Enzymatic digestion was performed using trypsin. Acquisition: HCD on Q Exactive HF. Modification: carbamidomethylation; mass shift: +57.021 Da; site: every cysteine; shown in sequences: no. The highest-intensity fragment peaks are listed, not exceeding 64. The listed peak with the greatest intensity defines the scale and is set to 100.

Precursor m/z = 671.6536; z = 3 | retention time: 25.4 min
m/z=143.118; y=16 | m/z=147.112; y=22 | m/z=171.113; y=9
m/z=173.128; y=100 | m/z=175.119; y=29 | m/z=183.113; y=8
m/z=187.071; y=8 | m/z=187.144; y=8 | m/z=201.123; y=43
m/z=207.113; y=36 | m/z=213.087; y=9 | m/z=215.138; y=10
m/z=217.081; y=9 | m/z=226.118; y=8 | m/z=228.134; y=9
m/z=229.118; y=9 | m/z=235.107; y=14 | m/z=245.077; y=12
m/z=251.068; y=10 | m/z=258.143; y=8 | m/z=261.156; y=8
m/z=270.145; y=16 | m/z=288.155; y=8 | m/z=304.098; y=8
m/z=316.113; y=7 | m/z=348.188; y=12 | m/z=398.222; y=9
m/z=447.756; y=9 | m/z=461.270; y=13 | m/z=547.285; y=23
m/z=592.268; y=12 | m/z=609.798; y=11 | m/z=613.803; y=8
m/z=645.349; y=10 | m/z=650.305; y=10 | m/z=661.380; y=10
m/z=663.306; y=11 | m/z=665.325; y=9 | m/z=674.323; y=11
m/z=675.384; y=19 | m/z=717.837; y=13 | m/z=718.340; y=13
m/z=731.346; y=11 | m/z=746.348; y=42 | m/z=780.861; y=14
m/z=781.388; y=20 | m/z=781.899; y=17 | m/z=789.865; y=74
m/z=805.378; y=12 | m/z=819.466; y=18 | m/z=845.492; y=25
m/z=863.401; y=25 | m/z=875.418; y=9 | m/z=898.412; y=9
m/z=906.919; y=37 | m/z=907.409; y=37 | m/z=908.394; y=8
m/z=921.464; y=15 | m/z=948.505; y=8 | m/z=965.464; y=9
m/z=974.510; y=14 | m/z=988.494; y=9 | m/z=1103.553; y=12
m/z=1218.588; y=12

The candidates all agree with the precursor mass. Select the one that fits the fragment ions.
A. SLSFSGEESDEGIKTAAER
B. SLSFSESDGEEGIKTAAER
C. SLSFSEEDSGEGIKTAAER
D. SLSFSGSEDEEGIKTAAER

Candidate D.

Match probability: 99%
Peak assignments: {"internal GI-CO": 143.118, "internal GI": 171.113, "a2": 173.128, "y1": 175.119, "b2-H2O": 183.113, "internal EG": 187.071, "b2": 201.123, "internal SF-CO": 207.113, "internal SE": 217.081, "internal SF": 235.107, "internal ED": 245.077, "b3-H2O": 270.145, "b3": 288.155, "internal EEG": 316.113, "internal LSF": 348.188, "y5": 547.285, "y11²⁺": 609.798, "y12-H2O²⁺": 665.325, "y12²⁺": 674.323, "y6": 675.384, "y13²⁺": 717.837, "y13²⁺+i": 718.340, "y14²⁺": 746.348, "y15-H2O²⁺": 780.861, "y15²⁺": 789.865, "y8": 845.492, "y16²⁺": 863.401, "y17-NH3²⁺": 898.412, "y17²⁺": 906.919, "y9": 974.510, "y10": 1103.553, "y11": 1218.588}